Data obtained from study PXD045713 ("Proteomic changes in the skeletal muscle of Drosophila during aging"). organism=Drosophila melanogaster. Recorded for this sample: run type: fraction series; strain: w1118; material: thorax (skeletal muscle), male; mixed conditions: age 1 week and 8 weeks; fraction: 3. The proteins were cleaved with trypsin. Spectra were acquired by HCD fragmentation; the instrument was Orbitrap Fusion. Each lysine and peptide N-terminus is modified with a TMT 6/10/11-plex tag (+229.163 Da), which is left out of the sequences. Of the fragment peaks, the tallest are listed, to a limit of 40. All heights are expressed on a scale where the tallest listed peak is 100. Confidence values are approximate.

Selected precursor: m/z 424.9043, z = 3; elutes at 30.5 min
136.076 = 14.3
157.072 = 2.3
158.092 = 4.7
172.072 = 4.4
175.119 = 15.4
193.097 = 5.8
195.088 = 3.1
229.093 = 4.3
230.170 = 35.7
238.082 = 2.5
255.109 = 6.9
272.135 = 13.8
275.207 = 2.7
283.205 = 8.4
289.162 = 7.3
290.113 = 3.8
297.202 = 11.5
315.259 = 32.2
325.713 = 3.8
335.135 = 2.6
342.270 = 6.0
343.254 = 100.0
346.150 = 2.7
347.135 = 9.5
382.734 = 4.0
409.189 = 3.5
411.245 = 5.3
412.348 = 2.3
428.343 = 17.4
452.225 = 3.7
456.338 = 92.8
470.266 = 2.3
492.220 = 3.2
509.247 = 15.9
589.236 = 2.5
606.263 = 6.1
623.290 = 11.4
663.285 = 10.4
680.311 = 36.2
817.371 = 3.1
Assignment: LLHGNGYNR (99%)
Mass error: -2.1 ppm; Share of listed intensity explained: 89%; Cleavages seen: 8 of 8; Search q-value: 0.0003; Species: Drosophila melanogaster; Measured neutral mass: 1271.691 Da; Order not shown by the fragments: none
Explained peaks:
136.076 = 14.3 imm(Y)
157.072 = 2.3 ?
158.092 = 4.7 y1-NH3
172.072 = 4.4 internal GN
175.119 = 15.4 y1
193.097 = 5.8 ?
195.088 = 3.1 internal HG
229.093 = 4.3 internal GNG
230.170 = 35.7 whole tag
238.082 = 2.5 ?
255.109 = 6.9 ?
272.135 = 13.8 y2-NH3
275.207 = 2.7 ?
283.205 = 8.4 ?
289.162 = 7.3 y2
290.113 = 3.8 ?
297.202 = 11.5 b3 2+
315.259 = 32.2 a1
325.713 = 3.8 b4 2+
335.135 = 2.6 internal NGY
342.270 = 6.0 ?
343.254 = 100.0 b1
346.150 = 2.7 ?
347.135 = 9.5 ?
382.734 = 4.0 b5 2+
409.189 = 3.5 y7 2+
411.245 = 5.3 b6 2+
412.348 = 2.3 ?
428.343 = 17.4 a2
452.225 = 3.7 y3
456.338 = 92.8 b2
470.266 = 2.3 ?
492.220 = 3.2 y4-NH3
509.247 = 15.9 y4
589.236 = 2.5 ?
606.263 = 6.1 y5-NH3
623.290 = 11.4 y5
663.285 = 10.4 y6-NH3
680.311 = 36.2 y6
817.371 = 3.1 y7